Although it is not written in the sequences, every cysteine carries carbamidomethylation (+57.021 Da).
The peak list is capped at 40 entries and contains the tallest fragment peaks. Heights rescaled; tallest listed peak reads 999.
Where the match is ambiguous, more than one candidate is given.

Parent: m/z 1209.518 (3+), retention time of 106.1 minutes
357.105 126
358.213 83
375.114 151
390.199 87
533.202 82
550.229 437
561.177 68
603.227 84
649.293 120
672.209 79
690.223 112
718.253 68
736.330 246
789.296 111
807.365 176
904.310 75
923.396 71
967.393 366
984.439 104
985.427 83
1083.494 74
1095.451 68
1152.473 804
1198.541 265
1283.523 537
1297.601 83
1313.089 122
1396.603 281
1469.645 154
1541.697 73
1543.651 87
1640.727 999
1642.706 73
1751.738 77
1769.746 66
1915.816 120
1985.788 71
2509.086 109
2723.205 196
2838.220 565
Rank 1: ADN[Deamidated]GSDEVDVDDLLDHFQPFLMGQCASVCNEK
Posterior probability: 0.90
Mods: deamidation on N3
Theoretical neutral mass: 3625.5283 Da
Matched intensity: 81%
Protein's organism: Sordaria macrospora
Neutral mass: 3625.532 Da
Stretches of unproven order: A1-D6, V10-D11, D12-H16, F17-Q18, N30-K32
Marked peaks: 358.213 = internal-PFL | 375.114 = internal-DN[Deamidated]GS | 390.199 = y_3 | 533.202 = y_4-NH3 | 550.229 = y_4 | 561.177 = b_6 | 649.293 = y_5 | 672.209 = b_7-H2O | 690.223 = b_7 | 736.330 = y_6 | 789.296 = b_8 | 807.365 = y_7 | 904.310 = b_9 | 967.393 = y_8 | 1095.451 = y_9 | 1152.473 = y_10 | 1283.523 = y_11 | 1396.603 = y_12 | 1543.651 = y_13 | 1640.727 = y_14 | 1751.738 = y_15-NH3 | 1769.746 = y_31-NH3^2+ | 1915.816 = y_16 | 2509.086 = y_21 | 2723.205 = y_23 | 2838.220 = y_24

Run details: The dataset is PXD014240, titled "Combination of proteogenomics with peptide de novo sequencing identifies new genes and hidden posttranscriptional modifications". This one is from Sordaria macrospora. Sample conditions: strain: R19027 (wild type); genotype: wild type; genome: PRJNA391581; material: mycelium; time: 7 days; medium: BMM liquid medium; method: trypsin digestion, pH 8. Digestion was done with trypsin.